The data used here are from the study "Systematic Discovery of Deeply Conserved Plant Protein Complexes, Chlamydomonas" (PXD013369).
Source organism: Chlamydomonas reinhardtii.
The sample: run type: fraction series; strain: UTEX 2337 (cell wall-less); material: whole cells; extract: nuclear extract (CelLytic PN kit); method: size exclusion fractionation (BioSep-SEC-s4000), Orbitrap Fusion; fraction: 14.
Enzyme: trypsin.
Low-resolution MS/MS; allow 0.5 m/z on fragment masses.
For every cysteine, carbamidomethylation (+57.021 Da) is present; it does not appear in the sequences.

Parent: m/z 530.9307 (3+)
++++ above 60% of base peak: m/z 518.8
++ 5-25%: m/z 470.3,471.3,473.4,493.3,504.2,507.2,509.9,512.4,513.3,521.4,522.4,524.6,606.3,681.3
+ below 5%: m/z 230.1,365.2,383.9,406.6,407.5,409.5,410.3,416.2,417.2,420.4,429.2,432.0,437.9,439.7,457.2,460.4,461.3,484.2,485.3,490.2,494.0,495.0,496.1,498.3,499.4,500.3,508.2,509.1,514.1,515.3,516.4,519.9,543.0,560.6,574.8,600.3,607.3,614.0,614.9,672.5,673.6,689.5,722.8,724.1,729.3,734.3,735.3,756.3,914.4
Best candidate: TKLQEEQQVCEAK - 99%
Modifications: only the fixed ones; Error: -1.0 ppm; Intensity explained: 15%; Taxon: Chlamydomonas reinhardtii; Neutral mass: 1589.770 Da
Assignments:
230.1: b2
471.3: b4
493.3: b8^2
507.2: y4
508.2: y4 iso1
600.3: b5
606.3: y5
607.3: y5 iso1
681.3: y11^2
729.3: b6
734.3: y6